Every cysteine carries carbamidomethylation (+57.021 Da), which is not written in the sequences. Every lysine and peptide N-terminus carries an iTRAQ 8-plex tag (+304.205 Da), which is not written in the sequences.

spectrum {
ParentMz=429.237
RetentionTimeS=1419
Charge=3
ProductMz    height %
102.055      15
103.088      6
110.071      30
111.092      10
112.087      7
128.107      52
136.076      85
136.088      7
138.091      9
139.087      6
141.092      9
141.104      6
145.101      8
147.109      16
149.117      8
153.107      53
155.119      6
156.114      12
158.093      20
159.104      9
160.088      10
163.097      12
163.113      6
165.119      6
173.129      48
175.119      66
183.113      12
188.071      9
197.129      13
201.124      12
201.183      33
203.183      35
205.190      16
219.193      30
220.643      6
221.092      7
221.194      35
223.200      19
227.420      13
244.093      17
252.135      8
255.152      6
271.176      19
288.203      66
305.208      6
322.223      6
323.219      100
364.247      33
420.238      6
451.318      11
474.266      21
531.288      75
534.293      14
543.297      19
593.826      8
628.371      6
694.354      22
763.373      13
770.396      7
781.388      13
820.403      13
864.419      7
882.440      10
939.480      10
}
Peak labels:
ion	m/z
y(1)+ +R	175.119
y(2)+ +L	288.203
y(4)+ +GE	474.266
y(5)+ +G	531.288
y(6)+ +Y	694.354
y(7)+ +S	781.388
y(8)+ +T	882.440
y(1)-NH3+	158.093
y(2)-NH3+	271.176
y(7)-H2O+	763.373
y(8)-H2O+	864.419
internal-GGE	244.093
imm E	102.055
imm R-NH3	112.087
imm Y	136.076
Assignment: VTSYGGELR
How sure: secure, 99%
Theoretical neutral mass: 1284.6981 Da | Bonds covered: 7 of 8 | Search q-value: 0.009 | Measured neutral mass: 1284.689 Da

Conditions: Source organism: Capra hircus. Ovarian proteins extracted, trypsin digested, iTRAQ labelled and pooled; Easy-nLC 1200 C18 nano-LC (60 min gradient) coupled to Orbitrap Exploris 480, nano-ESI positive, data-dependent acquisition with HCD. Conditions of this sample: strain: Anhui white goat; material: ovary; itraq mix: prepubertal and pubertal ovaries. The enzyme used for digestion was trypsin.